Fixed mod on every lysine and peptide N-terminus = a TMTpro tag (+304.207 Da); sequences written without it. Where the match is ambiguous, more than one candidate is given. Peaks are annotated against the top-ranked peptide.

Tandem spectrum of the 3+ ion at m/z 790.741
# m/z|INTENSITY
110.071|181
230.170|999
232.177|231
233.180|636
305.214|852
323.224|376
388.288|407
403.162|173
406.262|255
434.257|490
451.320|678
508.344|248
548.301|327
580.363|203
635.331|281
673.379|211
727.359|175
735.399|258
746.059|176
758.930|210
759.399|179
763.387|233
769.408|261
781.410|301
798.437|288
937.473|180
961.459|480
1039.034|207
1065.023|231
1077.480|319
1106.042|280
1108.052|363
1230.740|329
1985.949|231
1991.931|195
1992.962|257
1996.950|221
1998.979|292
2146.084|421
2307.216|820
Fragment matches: 451.320 y1; 580.363 y2; 798.437 y3; 1230.740 y4; 673.379 y5²⁺; 434.257 b1; 548.301 b2; 635.331 b3; 763.387 b4; 781.410 y3-NH3; 961.459 b6-CH4SO; 406.262 a1; 735.399 a4; 769.408 parent-CH4SO³⁺; 305.214 intact tag
Sequence: ENSQM[+15.9949]DDKW[+31.9898]EK (prob. 90%)
Molecular formula: C82[13C]21H163N19[15N]6O35S; Calculated monoisotopic mass: 2369.1991 Da; Matched intensity: 40%; Backbone bonds with an ion: 9 of 10; Organism: Mus musculus; Measured neutral mass: 2369.201 Da

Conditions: The sample comes from Mus musculus. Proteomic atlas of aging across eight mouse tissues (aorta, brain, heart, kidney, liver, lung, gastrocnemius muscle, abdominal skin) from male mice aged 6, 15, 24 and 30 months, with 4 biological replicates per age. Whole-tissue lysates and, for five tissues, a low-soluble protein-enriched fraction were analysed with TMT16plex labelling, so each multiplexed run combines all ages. Recorded for this sample: strain: C57BL/6J; genotype: wild type; mixed in run: ages 6, 15, 24 and 30 months. The sample was digested using trypsin. What were the spectra measured on? Orbitrap Fusion Lumos.